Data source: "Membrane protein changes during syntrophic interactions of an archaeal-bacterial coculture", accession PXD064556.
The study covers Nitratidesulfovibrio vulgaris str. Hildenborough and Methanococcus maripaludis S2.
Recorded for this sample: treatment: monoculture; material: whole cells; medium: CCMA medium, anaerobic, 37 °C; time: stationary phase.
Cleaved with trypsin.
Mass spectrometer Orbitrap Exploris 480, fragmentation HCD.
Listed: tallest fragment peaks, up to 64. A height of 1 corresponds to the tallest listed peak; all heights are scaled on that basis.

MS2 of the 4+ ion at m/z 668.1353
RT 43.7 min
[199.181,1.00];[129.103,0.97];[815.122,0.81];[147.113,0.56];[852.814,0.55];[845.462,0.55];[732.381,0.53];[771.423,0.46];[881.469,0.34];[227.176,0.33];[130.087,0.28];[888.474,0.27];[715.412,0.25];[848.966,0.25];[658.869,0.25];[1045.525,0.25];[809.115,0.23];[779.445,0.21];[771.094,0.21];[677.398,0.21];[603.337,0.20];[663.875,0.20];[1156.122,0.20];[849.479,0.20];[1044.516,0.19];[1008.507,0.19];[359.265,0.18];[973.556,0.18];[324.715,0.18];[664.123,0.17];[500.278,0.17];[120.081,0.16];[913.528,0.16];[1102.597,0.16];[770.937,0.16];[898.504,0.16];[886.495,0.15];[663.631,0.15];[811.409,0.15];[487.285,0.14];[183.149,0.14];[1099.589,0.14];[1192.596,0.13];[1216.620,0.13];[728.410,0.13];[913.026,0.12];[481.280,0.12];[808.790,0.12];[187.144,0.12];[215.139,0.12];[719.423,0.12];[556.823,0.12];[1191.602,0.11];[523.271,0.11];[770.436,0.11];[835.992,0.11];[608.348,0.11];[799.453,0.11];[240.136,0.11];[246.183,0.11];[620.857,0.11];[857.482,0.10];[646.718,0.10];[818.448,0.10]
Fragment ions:
- y1-H2O, 129.103
- y1-NH3, 130.087
- y1, 147.113
- internal TI-CO, 187.144
- a2, 199.181
- internal TI, 215.139
- b2, 227.176
- y2, 246.183
- y3, 359.265
- y8^2, 487.285
- b8^2, 500.278
- b9^2, 556.823
- y5, 603.337
- y10^2, 608.348
- b10^2, 620.857
- b16^3, 646.718
- y11^2, 658.869
- precursor-H2O^4, 663.631
- precursor-NH3^4, 663.875
- precursor-NH3^4 isotope, 664.123
- b11^2, 677.398
- y12^2, 715.412
- y6, 732.381
- y13-H2O^2, 770.436
- y13-NH3^2, 770.937
- b19^3, 771.094
- b19^3 isotope, 771.423
- y13^2, 779.445
- b20^3, 808.790
- y20^3, 815.122
- y14^2, 835.992
- y7, 845.462
- b14^2, 848.966
- y21^3, 852.814
- b7-NH3, 881.469
- y15^2, 886.495
- b7, 898.504
- b15^2, 913.026
- b15^2 isotope, 913.528
- y8, 973.556
- y9, 1102.597
- b19^2, 1156.122
Ranked matches: {"LLEEREKTIQLTLEKLEEDLVK": "confident"}
Mods: none
Theoretical neutral mass: 2668.4899 Da
Matched intensity: 77%
Backbone bonds with an ion: 16 of 21
From protein: A-type ATP synthase subunit E (atpE, Q6LYF0)
Protein's organism: Methanococcus maripaludis
Precursor neutral mass: 2668.512 Da